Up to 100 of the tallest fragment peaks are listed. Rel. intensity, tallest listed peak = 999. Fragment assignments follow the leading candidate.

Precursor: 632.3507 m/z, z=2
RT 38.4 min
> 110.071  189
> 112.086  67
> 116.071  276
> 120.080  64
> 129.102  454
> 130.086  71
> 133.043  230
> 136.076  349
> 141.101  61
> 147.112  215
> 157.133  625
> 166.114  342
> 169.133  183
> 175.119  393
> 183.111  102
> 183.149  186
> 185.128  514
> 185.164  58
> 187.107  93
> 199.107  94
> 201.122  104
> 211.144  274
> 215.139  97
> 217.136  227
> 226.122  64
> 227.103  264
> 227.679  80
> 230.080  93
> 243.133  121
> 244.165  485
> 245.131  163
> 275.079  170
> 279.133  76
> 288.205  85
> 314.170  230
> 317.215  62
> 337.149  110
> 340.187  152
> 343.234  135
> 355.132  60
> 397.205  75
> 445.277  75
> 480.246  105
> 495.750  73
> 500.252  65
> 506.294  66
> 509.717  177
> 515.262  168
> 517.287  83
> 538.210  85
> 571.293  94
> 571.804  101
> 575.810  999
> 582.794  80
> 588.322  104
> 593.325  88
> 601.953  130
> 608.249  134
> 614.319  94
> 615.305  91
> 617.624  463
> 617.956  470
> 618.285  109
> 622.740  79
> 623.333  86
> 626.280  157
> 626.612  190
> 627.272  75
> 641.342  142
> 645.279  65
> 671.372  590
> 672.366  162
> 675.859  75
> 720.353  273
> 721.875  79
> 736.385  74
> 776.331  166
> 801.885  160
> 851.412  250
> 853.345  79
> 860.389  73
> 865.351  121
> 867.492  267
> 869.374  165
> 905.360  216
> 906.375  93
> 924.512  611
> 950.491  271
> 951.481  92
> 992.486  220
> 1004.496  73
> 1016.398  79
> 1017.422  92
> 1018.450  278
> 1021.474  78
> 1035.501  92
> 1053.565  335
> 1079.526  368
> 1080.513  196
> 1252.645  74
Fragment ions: {"y1 +K": 147.112, "y3 +GL": 317.215, "y5 +GA": 445.277, "y7 +PE": 671.372, "y9 +PV": 867.492, "y10 +G": 924.512, "y11 +E": 1053.565, "y12++ +P": 575.810, "b2 +LP": 211.144, "b3 +E": 340.187, "b4 +G": 397.205, "b6 +PV": 593.325, "b11": 1004.496, "y1-H2O": 129.102, "y1-NH3": 130.086, "b7-H2O": 672.366, "a2": 183.149, "int PEGPV": 480.246}
Candidate: LPEGPVPEGAGLK, confident
Precursor error: -0.2 ppm
Protein's organism: Homo sapiens
Measured neutral mass: 1262.687 Da

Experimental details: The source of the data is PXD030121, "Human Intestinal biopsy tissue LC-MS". Source species: Homo sapiens. Sample details: material: colon biopsy tissue; clinical group: severe ulcerative colitis; treatment: none (no infliximab history). Protein digestion was performed with trypsin. Acquisition: HCD on Orbitrap Exploris 480.